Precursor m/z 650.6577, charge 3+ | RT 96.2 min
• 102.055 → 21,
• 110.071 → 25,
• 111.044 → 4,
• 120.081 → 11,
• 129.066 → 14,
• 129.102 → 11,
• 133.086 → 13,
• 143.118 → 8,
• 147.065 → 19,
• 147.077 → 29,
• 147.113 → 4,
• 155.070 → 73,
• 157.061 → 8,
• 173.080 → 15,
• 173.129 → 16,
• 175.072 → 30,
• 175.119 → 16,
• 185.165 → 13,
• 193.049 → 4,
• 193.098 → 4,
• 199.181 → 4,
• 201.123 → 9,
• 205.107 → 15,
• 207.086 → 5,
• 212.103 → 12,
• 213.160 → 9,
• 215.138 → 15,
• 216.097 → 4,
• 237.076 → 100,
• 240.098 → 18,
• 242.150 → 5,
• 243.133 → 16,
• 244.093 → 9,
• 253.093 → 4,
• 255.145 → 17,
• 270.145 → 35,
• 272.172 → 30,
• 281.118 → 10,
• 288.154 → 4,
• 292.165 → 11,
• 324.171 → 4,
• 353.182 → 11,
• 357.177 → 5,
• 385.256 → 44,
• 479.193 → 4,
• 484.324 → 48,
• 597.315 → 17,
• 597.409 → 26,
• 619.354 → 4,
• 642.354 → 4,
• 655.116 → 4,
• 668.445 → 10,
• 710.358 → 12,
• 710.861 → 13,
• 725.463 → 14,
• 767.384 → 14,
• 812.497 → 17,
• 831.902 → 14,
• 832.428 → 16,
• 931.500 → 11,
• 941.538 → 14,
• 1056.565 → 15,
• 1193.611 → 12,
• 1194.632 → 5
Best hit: SSLENPEHDESGALVLPR
How sure: very high, 99%
Next best: none in contention
Modifications: none
Formula: C82H132N24O31
Monoisotopic mass: 1948.9490 Da
Bonds covered: 15 of 17
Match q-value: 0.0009
From protein: Three prime repair exonuclease 2 (TREX2, Q9BQ50)
Residues the ladder does not order: P6-E7
Peak labels:
• 102.055 → 21 imm. E,
• 110.071 → 25 imm. H,
• 111.044 → 4 n/a,
• 120.081 → 11 n/a,
• 129.066 → 14 int. GA,
• 129.102 → 11 n/a,
• 133.086 → 13 n/a,
• 143.118 → 8 n/a,
• 147.065 → 19 n/a,
• 147.077 → 29 a2,
• 147.113 → 4 n/a,
• 155.070 → 73 n/a,
• 157.061 → 8 b2-H2O,
• 173.080 → 15 n/a,
• 173.129 → 16 int. SL-CO,
• 175.072 → 30 b2,
• 175.119 → 16 y1,
• 185.165 → 13 int. LV-CO,
• 193.049 → 4 n/a,
• 193.098 → 4 n/a,
• 199.181 → 4 n/a,
• 201.123 → 9 int. SL,
• 205.107 → 15 n/a,
• 207.086 → 5 n/a,
• 212.103 → 12 int. NP,
• 213.160 → 9 int. LV,
• 215.138 → 15 int. LE-CO,
• 216.097 → 4 int. SGA,
• 237.076 → 100 n/a,
• 240.098 → 18 n/a,
• 242.150 → 5 int. GAL,
• 243.133 → 16 int. LE,
• 244.093 → 9 int. EN,
• 253.093 → 4 int. HD,
• 255.145 → 17 y2-NH3,
• 270.145 → 35 b3-H2O,
• 272.172 → 30 y2,
• 281.118 → 10 n/a,
• 288.154 → 4 b3,
• 292.165 → 11 n/a,
• 324.171 → 4 n/a,
• 353.182 → 11 n/a,
• 357.177 → 5 int. LEN,
• 385.256 → 44 y3,
• 479.193 → 4 n/a,
• 484.324 → 48 y4,
• 597.315 → 17 y11^2,
• 597.409 → 26 y5,
• 619.354 → 4 n/a,
• 642.354 → 4 n/a,
• 655.116 → 4 n/a,
• 668.445 → 10 y6,
• 710.358 → 12 y13^2,
• 710.861 → 13 y13^2 isotope,
• 725.463 → 14 y7,
• 767.384 → 14 y14^2,
• 812.497 → 17 y8,
• 831.902 → 14 y15^2,
• 832.428 → 16 n/a,
• 931.500 → 11 n/a,
• 941.538 → 14 y9,
• 1056.565 → 15 y10,
• 1193.611 → 12 y11,
• 1194.632 → 5 n/a

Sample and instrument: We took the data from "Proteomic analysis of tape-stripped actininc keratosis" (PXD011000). The biological material was derived from Homo sapiens. Experimental condition: material: skin stratum corneum (tape strip); clinical group: normal skin. Proteolysis was carried out with trypsin. Instrument: Q Exactive; fragmentation: HCD.